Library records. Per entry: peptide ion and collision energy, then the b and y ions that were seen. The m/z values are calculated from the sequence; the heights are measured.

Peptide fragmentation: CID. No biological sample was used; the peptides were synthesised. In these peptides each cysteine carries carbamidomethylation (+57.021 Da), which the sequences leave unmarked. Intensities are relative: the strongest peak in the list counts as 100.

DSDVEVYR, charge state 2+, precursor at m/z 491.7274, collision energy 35
175.119  8 <y1>
203.066  10 <b2>
318.093  23 <b3>
333.184  2 <y5^2>
338.182  27 <y2>
390.698  6 <y6^2>
417.162  43 <b4>
434.214  6 <y7^2>
437.251  28 <y3>
546.204  21 <b5>
566.293  100 <y4>
645.273  18 <b6>
665.362  28 <y5>
780.389  34 <y6>
808.336  5 <b7>

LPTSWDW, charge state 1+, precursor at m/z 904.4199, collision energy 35
312.192  3 <b3>
320.124  4 <y2>
399.224  8 <b4>
506.203  3 <y3>
585.303  19 <b5>
593.235  3 <y4>
700.330  100 <b6>
791.336  31 <y6>

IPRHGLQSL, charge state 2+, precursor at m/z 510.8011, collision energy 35
219.134  7 <y2>
281.166  2 <b5^2>
337.708  4 <b6^2>
347.193  4 <y3>
367.245  7 <b3>
401.738  80 <b7^2>
405.733  2 <y7^2>
445.254  50 <b8^2>
454.259  100 <y8^2>
460.277  1 <y4>
504.304  4 <b4>
561.326  10 <b5>
654.357  13 <y6>
674.410  27 <b6>
802.468  13 <b7>
810.458  6 <y7>
907.511  7 <y8>

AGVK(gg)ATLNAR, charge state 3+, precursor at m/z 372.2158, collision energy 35
129.066  6 <b2>
175.119  3 <y1>
180.603  2 <y3^2>
228.134  8 <b3>
235.640  2 <b4^2>
237.145  15 <y4^2>
246.156  9 <y2>
271.158  5 <b5^2>
287.669  13 <y5^2>
321.682  21 <b6^2>
323.188  13 <y6^2>
360.199  100 <y3>
378.224  5 <b7^2>
435.246  19 <b8^2>
444.257  37 <y7^2>
470.272  10 <b4>
470.764  5 <b9^2>
473.283  32 <y4>
493.791  25 <y8^2>
522.301  10 <y9^2>
541.309  11 <b5>
574.331  5 <y5>
642.357  8 <b6>
645.368  1 <y6>
755.441  2 <b7>

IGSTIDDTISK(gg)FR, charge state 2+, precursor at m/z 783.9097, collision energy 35
258.145  3 <b3>
322.187  19 <y2>
359.193  10 <b4>
472.277  8 <b5>
490.762  2 <y7^2>
548.275  3 <y8^2>
564.325  24 <y3>
587.304  8 <b6>
604.817  6 <y9^2>
623.320  2 <b11^2>
651.357  72 <y4>
655.341  14 <y10^2>
696.854  1 <b12^2>
698.857  17 <y11^2>
702.330  11 <b7>
727.368  100 <y12^2>
764.441  24 <y5>
803.378  3 <b8>
865.489  28 <y6>
916.462  7 <b9>
980.516  30 <y7>
1003.494  3 <b10>
1095.543  76 <y8>
1208.627  21 <y9>
1245.632  11 <b11>
1309.675  3 <y10>
1392.701  9 <b12>
1396.707  2 <y11>

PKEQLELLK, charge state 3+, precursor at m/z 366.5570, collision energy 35
113.581  1 <b2^2>
130.602  40 <y2^2>
147.113  49 <y1>
178.102  2 <b3^2>
187.144  10 <y3^2>
226.155  16 <b2>
242.132  19 <b4^2>
251.665  11 <y4^2>
260.197  23 <y2>
298.674  29 <b5^2>
308.207  21 <y5^2>
355.198  50 <b3>
372.237  3 <y6^2>
373.281  57 <y3>
419.737  36 <b7^2>
436.758  12 <y7^2>
476.279  24 <b8^2>
483.256  16 <b4>
500.806  91 <y8^2>
502.324  100 <y4>
596.340  10 <b5>
615.408  23 <y5>
725.383  12 <b6>
838.467  25 <b7>
872.509  1 <y7>

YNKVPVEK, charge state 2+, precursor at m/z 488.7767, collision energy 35
147.113  8 <y1>
276.155  7 <y2>
278.114  24 <b2>
301.668  2 <b5^2>
350.224  9 <y6^2>
375.224  3 <y3>
406.208  20 <b3>
407.245  31 <y7^2>
415.724  7 <b7^2>
472.277  100 <y4>
505.277  36 <b4>
571.345  60 <y5>
602.330  14 <b5>
699.440  62 <y6>
701.398  14 <b6>
813.483  8 <y7>
830.441  15 <b7>

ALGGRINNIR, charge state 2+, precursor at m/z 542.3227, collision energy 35
175.119  50 <y1>
185.128  17 <b2>
228.140  6 <b5^2>
242.150  7 <b3>
288.203  17 <y2>
299.171  2 <b4>
341.703  2 <b7^2>
393.241  6 <y6^2>
398.725  7 <b8^2>
402.246  17 <y3>
421.751  13 <y7^2>
450.262  30 <y8^2>
455.272  39 <b5>
506.804  15 <y9^2>
516.289  59 <y4>
568.357  7 <b6>
629.373  69 <y5>
682.399  19 <b7>
796.442  72 <b8>
842.495  13 <y7>
899.517  9 <y8>
909.526  100 <b9>